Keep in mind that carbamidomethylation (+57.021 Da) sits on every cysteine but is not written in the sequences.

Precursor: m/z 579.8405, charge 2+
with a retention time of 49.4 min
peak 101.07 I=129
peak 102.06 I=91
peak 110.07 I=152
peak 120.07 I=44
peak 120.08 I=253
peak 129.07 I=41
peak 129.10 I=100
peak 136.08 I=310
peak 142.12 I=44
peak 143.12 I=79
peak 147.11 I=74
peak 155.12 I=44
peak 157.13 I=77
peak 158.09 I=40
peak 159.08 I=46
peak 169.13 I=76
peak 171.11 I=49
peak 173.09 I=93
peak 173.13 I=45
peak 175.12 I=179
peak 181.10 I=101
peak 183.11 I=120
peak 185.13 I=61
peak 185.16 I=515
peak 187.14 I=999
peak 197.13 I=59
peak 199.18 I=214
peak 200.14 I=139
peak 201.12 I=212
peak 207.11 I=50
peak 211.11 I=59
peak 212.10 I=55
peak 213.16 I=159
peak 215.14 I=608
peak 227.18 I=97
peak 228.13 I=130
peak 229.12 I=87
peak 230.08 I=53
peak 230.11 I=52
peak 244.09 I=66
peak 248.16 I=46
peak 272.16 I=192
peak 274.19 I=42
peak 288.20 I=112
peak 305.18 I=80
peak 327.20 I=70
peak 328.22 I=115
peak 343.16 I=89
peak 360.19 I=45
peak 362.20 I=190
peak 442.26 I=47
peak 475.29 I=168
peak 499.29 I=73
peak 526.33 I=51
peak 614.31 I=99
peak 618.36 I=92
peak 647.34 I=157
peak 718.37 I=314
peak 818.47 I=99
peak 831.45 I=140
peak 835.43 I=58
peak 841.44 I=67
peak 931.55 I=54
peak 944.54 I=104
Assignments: 147.11 [y1 +K], 248.16 [y2 +T], 305.18 [y3 +G], 362.20 [y4 +G], 475.29 [y5 +I], 647.34 [y7 +GD], 718.37 [y8 +A], 831.45 [y9 +L], 944.54 [y10 +L], 215.14 [b2 +TL], 328.22 [b3 +L], 129.10 [y1-H2O], 197.13 [b2-H2O], 187.14 [a2], 228.13 [int. IGG], 244.09 [int. AGD], 343.16 [int. GDIG]
Top candidate: TLLLAGDIGGTK
Match probability: 99%
Theoretical neutral mass: 1157.6656 Da; Precursor error: +0.7 ppm; Matched intensity: 41%; Cleavages seen: 9 of 11; From protein: Glucokinase (glk, Q31RR6); Order not fixed by the main ion series: T1-L2, G6-D7

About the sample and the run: This one is from Synechococcus elongatus PCC 7942 = FACHB-805. Sample details: strain: PCC 7942; material: isolated thylakoid membranes; genotype: wild type; medium: BG11; treatment: growth light (40 µmol photons m-2 s-1); time: 14 days. The protease here was trypsin. Data acquired on Q Exactive.